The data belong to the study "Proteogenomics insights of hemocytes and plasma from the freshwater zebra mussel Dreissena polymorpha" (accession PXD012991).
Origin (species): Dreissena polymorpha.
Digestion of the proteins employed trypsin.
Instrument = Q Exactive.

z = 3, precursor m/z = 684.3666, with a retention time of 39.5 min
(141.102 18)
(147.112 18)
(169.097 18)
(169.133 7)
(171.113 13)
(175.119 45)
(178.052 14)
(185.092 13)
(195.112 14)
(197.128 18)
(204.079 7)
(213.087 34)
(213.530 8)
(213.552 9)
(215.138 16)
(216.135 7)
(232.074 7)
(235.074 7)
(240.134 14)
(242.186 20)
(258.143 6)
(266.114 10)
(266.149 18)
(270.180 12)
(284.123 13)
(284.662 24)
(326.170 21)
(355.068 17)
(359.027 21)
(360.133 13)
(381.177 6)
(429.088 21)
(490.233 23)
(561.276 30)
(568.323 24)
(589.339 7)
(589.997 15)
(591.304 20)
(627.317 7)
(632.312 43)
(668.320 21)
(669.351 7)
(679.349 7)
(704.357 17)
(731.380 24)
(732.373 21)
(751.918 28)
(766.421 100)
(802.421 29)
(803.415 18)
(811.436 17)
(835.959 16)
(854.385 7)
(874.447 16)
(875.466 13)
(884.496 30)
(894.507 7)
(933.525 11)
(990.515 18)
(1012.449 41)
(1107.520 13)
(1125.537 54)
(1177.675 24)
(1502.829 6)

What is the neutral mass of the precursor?
It is 2050.078 Da, since (m/z − 1.00728) × 3 gives that value.

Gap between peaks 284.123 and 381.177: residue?
Spacing 97.054 -> proline (P), residue mass 97.053.

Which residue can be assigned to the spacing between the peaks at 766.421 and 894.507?
Gap 128.086: lysine (K), residue mass 128.095.

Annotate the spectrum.
141.10 is a2 | 169.10 is b2 | 175.12 is y1 | 266.11 is b3-H2O | 266.15 is PPA internal | 284.12 is b3 | 284.66 is y5++ | 326.17 is PVE internal | 381.18 is b4 | 568.32 is y5 | 589.34 is y11++ | 590.00 is y17+++ | 751.92 is y14++ | 766.42 is y7 | 835.96 is y16++ | 874.45 is b9 | 884.50 is y17++ | 894.51 is y8 | 990.52 is y19++ | 1177.68 is y11 | 1502.83 is y14

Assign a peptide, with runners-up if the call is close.
1) APDPPAPVEPSVKPTPPAQR (confidence 99%)